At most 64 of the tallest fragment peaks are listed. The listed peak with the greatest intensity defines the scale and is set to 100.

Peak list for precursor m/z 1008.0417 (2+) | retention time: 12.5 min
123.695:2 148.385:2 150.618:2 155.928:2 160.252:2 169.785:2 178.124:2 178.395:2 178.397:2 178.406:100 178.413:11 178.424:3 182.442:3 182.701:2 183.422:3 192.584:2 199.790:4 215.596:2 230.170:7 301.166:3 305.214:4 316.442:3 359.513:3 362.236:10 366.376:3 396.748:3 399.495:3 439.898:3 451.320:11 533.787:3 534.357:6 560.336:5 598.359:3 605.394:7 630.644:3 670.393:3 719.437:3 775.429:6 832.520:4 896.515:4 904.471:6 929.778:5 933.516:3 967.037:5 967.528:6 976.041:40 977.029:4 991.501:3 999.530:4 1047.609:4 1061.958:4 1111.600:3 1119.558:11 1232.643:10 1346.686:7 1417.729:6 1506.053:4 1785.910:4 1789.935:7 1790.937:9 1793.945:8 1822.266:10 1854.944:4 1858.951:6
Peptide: [+304.2071]-GPTSQESQLNAM[+15.9949]K[+304.2071] [confident, 99%]
Formula: C72[13C]14H145N19[15N]4O29S | Calculated mass: 2014.0650 Da | Mass error: +1.9 ppm | Bond coverage: 10 of 12 | Source protein: Integrator complex subunit 12 (INTS12, Q96CB8) | Position in protein: 434-446 | Measured neutral mass: 2014.069 Da
Fragment matches:
123.695 2 unassigned
148.385 2 unassigned
150.618 2 unassigned
155.928 2 unassigned
160.252 2 unassigned
169.785 2 unassigned
178.124 2 unassigned
178.395 2 unassigned
178.397 2 unassigned
178.406 100 unassigned
178.413 11 unassigned
178.424 3 unassigned
182.442 3 unassigned
182.701 2 unassigned
183.422 3 unassigned
192.584 2 unassigned
199.790 4 unassigned
215.596 2 unassigned
230.170 7 unassigned
301.166 3 unassigned
305.214 4 intact tag
316.442 3 unassigned
359.513 3 unassigned
362.236 10 b1
366.376 3 unassigned
396.748 3 unassigned
399.495 3 unassigned
439.898 3 unassigned
451.320 11 y1
533.787 3 unassigned
534.357 6 y2-CH4SO
560.336 5 b3
598.359 3 y2
605.394 7 y3-CH4SO
630.644 3 unassigned
670.393 3 unassigned
719.437 3 y4-CH4SO
775.429 6 b5
832.520 4 y5-CH4SO
896.515 4 y5
904.471 6 b6
929.778 5 unassigned
933.516 3 unassigned
967.037 5 unassigned
967.528 6 unassigned
976.041 40 p-CH4SO^2+
977.029 4 unassigned
991.501 3 b7
999.530 4 p-NH3^2+
1047.609 4 y7-CH4SO
1061.958 4 unassigned
1111.600 3 y7
1119.558 11 b8
1232.643 10 b9
1346.686 7 b10
1417.729 6 b11
1506.053 4 unassigned
1785.910 4 unassigned
1789.935 7 unassigned
1790.937 9 unassigned
1793.945 8 unassigned
1822.266 10 unassigned
1854.944 4 unassigned
1858.951 6 unassigned

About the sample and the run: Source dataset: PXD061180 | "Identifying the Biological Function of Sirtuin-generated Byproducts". Taxonomy: Homo sapiens. Digest: trypsin. Acquisition: HCD on Orbitrap Fusion Lumos.